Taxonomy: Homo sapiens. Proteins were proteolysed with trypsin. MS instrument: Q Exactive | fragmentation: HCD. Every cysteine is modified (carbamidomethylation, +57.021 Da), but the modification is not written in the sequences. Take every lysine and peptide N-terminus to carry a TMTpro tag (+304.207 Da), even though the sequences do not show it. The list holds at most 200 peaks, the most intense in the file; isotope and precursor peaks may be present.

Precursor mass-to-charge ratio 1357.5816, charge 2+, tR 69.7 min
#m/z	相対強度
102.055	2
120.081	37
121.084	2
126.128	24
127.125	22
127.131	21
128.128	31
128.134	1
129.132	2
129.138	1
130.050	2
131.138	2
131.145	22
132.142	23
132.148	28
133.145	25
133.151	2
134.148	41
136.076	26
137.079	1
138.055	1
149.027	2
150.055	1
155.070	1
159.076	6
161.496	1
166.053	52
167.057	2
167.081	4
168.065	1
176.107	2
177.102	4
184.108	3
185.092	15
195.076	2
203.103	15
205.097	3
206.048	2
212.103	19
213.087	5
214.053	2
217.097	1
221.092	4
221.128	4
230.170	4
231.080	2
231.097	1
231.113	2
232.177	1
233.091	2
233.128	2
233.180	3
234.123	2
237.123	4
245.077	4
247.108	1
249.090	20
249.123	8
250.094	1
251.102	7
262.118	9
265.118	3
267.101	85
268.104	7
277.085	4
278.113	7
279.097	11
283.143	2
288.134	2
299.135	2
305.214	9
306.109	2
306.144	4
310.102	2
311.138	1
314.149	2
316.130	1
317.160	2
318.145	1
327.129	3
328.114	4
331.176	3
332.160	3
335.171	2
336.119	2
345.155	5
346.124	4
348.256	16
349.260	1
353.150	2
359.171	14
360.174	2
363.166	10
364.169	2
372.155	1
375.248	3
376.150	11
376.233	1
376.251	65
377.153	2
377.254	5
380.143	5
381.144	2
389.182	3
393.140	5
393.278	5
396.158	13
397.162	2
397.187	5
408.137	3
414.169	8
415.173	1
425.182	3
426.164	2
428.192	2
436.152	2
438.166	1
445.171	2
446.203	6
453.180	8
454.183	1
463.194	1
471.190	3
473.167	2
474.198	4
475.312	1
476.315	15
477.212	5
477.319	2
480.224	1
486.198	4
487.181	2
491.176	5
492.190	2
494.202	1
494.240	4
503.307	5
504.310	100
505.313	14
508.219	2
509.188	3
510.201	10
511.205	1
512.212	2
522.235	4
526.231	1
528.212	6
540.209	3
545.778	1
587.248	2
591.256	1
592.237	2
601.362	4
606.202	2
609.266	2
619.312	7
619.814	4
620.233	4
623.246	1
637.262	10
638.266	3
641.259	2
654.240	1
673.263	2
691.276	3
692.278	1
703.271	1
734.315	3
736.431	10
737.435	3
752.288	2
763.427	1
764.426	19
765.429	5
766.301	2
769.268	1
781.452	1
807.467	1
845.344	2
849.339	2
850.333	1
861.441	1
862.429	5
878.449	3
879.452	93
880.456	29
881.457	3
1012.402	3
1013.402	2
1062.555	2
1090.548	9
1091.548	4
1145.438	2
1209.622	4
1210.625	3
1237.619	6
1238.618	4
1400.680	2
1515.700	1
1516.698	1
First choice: AQPYDPNFYDETYDYGGFTM(ox)
Probability correct: 99%
Mods: oxidation on M20
Monoisotopic mass: 2713.1491 Da
Bonds covered: 15 of 19
Termini: one end was not made by the enzyme
Fragment annotation: 102.06 Imm-E; 120.08 Imm-F; 121.08 Imm-F isotope; 126.13 reporter; 127.13 reporter; 127.13 reporter; 128.13 reporter; 128.13 reporter; 129.13 reporter; 129.14 reporter; 131.14 reporter; 131.15 reporter; 132.14 reporter; 132.15 reporter; 133.15 reporter; 133.15 reporter; 134.15 reporter; 136.08 Imm-Y; 137.08 Imm-Y isotope; 166.05 y1; 167.06 y1 isotope; 177.10 int(GF-CO); 184.11 int(PN-CO); 185.09 int(DP-CO); 203.10 y2-CH4SO; 205.10 int(GF); 212.10 int(PN); 213.09 int(DP); 221.09 int(YG); 221.13 int(FT-CO); 231.10 int(ET); 231.11 int(FT-H2O); 234.12 int(NF-CO); 237.12 int(TY-CO); 245.08 int(DE); 247.11 int(TY-H2O); 249.09 y2-H2O; 249.12 int(FT); 250.09 y2-H2O isotope; 251.10 int(YD-CO); 262.12 int(NF); 265.12 int(TY); 267.10 y2; 268.10 y2 isotope; 278.11 int(YGG); 279.10 int(YD); 283.14 int(FY-CO); 288.13 int(GFT-H2O); 305.21 tag ion; 306.14 int(GFT); 311.14 int(FY); 327.13 int(DPN); 328.11 int(DET-H2O); 336.12 int(DYG); 346.12 int(DET); 348.26 a1; 349.26 a1 isotope; 359.17 int(PNF); 360.17 int(PNF) isotope; 363.17 int(GGFT); 364.17 int(GGFT) isotope; 376.15 int(PYD); 376.25 b1; 377.15 int(PYD) isotope; 377.25 b1 isotope; 380.14 int(TYD); 381.14 int(TYD) isotope; 389.18 int(QPY); 393.14 int(DYGG); 396.16 y3-H2O; 397.16 y3-H2O isotope; 408.14 int(YDE); 414.17 y3; 415.17 y3 isotope; 425.18 int(NFY); 426.16 int(FYD); 453.18 y4-H2O; 454.18 y4-H2O isotope; 471.19 y4; 474.20 int(DPNF); 476.32 a2; 477.32 a2 isotope; 504.31 b2; 505.31 b2 isotope; 509.19 int(YDET); 510.20 y5-H2O; 511.21 y5-H2O isotope; 522.24 int(PNFY); 528.21 y5; 540.21 int(NFYD); 587.25 int(PYDPN); 601.36 b3; 637.26 int(PNFYD); 638.27 int(PNFYD) isotope; 673.26 y6-H2O; 691.28 y6; 692.28 y6 isotope; 734.32 int(PYDPNF); 736.43 a4; 737.44 a4 isotope; 764.43 b4; 765.43 b4 isotope; 766.30 int(PNFYDE); 861.44 b5-H2O; 862.43 b5-NH3; 879.45 b5; 880.46 b5 isotope; 881.46 b5 2nd isotope; 1062.56 a7; 1090.55 b7; 1091.55 b7 isotope; 1209.62 a8; 1210.63 a8 isotope; 1237.62 b8; 1238.62 b8 isotope; 1400.68 b9; 1515.70 b10; 1516.70 b10 isotope